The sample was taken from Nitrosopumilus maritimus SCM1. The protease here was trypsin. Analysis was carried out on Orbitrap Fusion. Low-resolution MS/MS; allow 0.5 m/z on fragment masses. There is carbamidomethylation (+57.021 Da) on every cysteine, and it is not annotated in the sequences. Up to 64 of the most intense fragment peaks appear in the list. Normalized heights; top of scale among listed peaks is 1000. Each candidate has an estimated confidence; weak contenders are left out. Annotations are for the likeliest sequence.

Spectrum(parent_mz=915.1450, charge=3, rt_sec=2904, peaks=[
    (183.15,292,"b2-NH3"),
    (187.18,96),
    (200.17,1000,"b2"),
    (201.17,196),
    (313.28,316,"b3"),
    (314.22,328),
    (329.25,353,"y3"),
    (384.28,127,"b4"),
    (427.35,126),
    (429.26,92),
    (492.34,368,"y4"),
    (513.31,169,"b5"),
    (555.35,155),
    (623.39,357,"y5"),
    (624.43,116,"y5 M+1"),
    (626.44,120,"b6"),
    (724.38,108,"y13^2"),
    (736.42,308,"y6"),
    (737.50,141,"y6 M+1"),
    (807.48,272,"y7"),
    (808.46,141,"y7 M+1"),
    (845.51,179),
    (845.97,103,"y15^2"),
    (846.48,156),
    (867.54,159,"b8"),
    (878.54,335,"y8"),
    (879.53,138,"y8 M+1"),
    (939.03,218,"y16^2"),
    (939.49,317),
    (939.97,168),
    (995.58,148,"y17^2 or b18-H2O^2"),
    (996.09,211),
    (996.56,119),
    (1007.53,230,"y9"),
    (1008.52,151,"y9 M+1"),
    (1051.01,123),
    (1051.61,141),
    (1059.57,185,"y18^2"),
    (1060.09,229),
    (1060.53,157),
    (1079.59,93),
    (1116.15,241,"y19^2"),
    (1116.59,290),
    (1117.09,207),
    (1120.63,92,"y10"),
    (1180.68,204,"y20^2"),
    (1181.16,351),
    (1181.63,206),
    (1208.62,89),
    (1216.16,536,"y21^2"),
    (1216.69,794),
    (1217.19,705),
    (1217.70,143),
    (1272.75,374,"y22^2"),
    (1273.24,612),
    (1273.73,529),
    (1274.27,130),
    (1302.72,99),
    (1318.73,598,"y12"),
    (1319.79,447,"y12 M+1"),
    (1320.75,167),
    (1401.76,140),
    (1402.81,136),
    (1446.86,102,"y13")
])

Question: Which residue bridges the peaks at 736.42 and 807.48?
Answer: Peak-to-peak difference 71.06; matches alanine (A), residue mass 71.04.

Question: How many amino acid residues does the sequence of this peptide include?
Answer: The peptide is 24 residues long.

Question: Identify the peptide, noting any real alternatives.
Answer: AQIAELQLWEDKPTIEAALMYPGR
Confidence in the match: confident, 99%

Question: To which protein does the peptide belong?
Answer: Fructose-1,6-bisphosphate aldolase/phosphatase (fbp, A9A3J9), residues 176 to 199.

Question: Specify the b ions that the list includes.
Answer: b2, b3, b4, b5, b6 and b8.

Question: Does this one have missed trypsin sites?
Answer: It has none.

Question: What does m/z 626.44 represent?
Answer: The ion b6 gives the peak at m/z 626.44; it corresponds to the first 6 residues (AQIAEL), charge 1+.